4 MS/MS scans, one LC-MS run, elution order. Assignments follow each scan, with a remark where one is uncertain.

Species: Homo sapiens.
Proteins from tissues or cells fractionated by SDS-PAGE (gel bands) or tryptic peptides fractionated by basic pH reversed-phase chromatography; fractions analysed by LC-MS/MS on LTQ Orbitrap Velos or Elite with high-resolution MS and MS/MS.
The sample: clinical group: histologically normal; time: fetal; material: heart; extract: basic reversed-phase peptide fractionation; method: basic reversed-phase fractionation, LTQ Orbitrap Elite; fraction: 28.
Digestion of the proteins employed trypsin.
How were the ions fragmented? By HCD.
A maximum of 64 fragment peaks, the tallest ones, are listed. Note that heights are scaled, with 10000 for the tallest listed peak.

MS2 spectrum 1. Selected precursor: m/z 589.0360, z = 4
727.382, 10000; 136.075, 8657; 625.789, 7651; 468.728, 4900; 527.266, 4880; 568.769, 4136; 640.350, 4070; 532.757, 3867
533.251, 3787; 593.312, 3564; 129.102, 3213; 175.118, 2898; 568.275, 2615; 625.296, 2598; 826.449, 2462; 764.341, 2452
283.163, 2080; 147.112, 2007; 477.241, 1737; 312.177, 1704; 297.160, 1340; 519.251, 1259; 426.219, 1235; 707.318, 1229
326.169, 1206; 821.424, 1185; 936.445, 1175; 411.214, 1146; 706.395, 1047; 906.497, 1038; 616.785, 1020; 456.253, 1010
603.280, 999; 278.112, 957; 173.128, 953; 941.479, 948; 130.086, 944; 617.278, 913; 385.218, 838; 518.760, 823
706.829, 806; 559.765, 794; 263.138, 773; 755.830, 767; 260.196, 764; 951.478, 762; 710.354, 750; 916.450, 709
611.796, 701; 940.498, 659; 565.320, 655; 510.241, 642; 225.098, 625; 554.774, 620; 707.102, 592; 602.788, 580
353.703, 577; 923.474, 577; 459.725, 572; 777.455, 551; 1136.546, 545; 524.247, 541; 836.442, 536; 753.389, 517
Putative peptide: IRDAHLDDQAN(deam)YNVSLTNHR
Confidence: tentative, 45%
Alternatives: IRDAHLDDQANYN(deam)VSLTNHR - speculative, 35%; IRDAHLDDQ(deam)ANYNVSLTNHR - speculative, 15%
Same sequence; the site is what is uncertain.
Protein match: Titin (TTN, Q8WZ42)
Observed mass: 2352.115 Da
Annotated peaks, taking the likeliest candidate:
immonium Y	136.075
y1	175.118
int YN	278.112
b5++	297.160
y2	312.177
b6++	353.703
b3	385.218
b7++	411.214
y3	426.219
b4	456.253
b8-H2O++	459.725
b8++	468.728
y4-NH3	510.241
b9-NH3++	524.247
y4	527.266
b9++	532.757
b10-NH3++	559.765
a5	565.320
b10++	568.275
b5	593.312
b11-H2O++	616.785
b11-NH3++	617.278
b11++	625.789
y5	640.350
b6	706.395
b12++	707.318
y6-NH3	710.354
y6	727.382
b13-NH3++	755.830
b13++	764.341
b7	821.424
y7	826.449
b8	936.445
y8	940.498

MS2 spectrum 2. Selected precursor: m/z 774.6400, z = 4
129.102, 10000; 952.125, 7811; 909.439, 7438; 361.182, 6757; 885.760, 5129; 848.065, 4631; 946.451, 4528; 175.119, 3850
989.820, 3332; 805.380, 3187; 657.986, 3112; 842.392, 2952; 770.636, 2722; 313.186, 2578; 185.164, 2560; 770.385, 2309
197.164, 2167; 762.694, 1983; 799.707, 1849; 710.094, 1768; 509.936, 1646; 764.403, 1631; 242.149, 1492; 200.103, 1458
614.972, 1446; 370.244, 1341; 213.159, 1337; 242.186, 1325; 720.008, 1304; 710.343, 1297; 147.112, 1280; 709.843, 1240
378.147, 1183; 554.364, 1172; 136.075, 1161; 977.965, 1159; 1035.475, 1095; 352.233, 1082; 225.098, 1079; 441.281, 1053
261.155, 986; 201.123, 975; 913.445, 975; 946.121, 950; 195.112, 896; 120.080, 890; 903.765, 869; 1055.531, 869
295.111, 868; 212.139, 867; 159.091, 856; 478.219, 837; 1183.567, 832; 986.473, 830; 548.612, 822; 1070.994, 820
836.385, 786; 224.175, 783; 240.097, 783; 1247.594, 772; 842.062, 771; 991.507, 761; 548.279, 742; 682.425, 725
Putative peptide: KIQALQQQADEAEDRAQGLQRELDGER
Confidence: firm, 99%
Alternatives: none in contention
Modifications: none
Calculated monoisotopic mass: 3094.5392 Da
Protein match: Tropomyosin alpha-4 chain (TPM4, P67936)
Observed mass: 3094.531 Da
Annotated peaks:
y1	175.119
int QA	200.103
b4-H2O++	212.139
b2-H2O	224.175
int IQ	242.149
b2	242.186
int IQA	313.186
b3-H2O	352.233
y3	361.182
b3	370.244
b4	441.281
y13+++	509.936
y14+++	548.279
y14+++ iso1	548.612
b5	554.364
y16+++	614.972
y17+++	657.986
b6	682.425
y19+++	720.008
y20+++	762.694
y13++	764.403
precursor-NH3++++	770.385
precursor-NH3++++ iso1	770.636
y21+++	805.380
y22+++	848.065
y23+++	885.760
y24+++	909.439
y16-NH3++	913.445
y25+++	952.125
y17-NH3++	977.965
y17++	986.473
y26+++	989.820
y18-NH3++	1035.475
y19-NH3++	1070.994

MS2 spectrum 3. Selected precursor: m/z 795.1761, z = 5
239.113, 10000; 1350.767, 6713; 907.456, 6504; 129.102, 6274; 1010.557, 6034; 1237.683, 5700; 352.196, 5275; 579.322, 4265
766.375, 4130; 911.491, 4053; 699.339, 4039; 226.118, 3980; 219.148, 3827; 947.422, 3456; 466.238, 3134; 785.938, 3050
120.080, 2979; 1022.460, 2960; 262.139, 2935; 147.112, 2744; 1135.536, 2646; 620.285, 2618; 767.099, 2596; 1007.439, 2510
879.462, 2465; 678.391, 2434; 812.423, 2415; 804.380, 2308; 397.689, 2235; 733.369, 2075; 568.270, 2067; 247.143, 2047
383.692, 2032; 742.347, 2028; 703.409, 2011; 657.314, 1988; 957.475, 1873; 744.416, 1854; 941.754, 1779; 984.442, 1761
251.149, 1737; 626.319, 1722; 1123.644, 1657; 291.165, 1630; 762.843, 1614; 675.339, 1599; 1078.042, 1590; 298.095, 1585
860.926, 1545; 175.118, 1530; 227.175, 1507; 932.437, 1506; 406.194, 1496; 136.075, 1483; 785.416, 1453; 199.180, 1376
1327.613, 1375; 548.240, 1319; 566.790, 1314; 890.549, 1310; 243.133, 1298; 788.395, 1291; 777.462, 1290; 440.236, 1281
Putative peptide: FVIHC(cam)HIPQWGSDKC(cam)EEQLEETIKNC(cam)LSAAEDK
Confidence: good, 90%
Alternatives: none in contention
Modifications: carbamidomethylation on C5, carbamidomethylation on C15 and carbamidomethylation on C26
Calculated monoisotopic mass: 3970.8288 Da
Protein match: Core histone macro-H2A.2 (MACROH2A2, Q9P0M6)
Observed mass: 3970.844 Da
Annotated peaks:
immonium F	120.080
y1-H2O	129.102
y1	147.112
a2	219.148
b2	247.143
y2	262.139
b6++	397.689
int IHC(cam)H	548.240
b9++	566.790
y10++	568.270
y6	620.285
b5	657.314
y12++	675.339
y7	733.369
y14++	804.380
y15++	860.926
a7	879.462
b7	907.456
y24+++	947.422
y9	1007.439
y26+++	1022.460
y10	1135.536

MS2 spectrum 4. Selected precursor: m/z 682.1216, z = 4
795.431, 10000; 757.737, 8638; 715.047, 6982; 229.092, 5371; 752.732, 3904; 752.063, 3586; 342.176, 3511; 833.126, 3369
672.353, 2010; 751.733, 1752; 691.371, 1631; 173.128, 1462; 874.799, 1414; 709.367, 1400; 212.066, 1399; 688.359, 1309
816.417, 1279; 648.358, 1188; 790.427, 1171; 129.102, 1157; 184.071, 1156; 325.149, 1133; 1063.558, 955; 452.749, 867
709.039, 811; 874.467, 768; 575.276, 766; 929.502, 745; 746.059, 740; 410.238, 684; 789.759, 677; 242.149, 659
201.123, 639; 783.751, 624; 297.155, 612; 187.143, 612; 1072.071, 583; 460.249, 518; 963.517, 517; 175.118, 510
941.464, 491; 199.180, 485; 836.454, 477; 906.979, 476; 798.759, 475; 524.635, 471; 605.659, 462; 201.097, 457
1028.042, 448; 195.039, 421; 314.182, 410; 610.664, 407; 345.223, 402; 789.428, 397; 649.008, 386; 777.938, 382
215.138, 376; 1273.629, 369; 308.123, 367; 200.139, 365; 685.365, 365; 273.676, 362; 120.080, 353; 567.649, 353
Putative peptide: NNLLQAELEELRAVVEQTERSRK
Confidence: firm, 99%
Alternatives: none in contention
Modifications: none
Calculated monoisotopic mass: 2724.4519 Da
Observed mass: 2724.457 Da
Annotated peaks:
y1-H2O	129.102
a2	201.097
b2-NH3	212.066
b2	229.092
int LQ	242.149
y4++	273.676
a3	314.182
b3-NH3	325.149
b3	342.176
y7++	452.749
y13+++	524.635
y14+++	567.649
y15+++	610.664
y16+++	648.358
y17+++	691.371
y18+++	715.047
y19+++	757.737
y13-NH3++	777.938
y20+++	795.431
y21+++	833.126
y15-NH3++	906.979
y16-NH3++	963.517
y17-NH3++	1028.042
y18-NH3++	1063.558
y18++	1072.071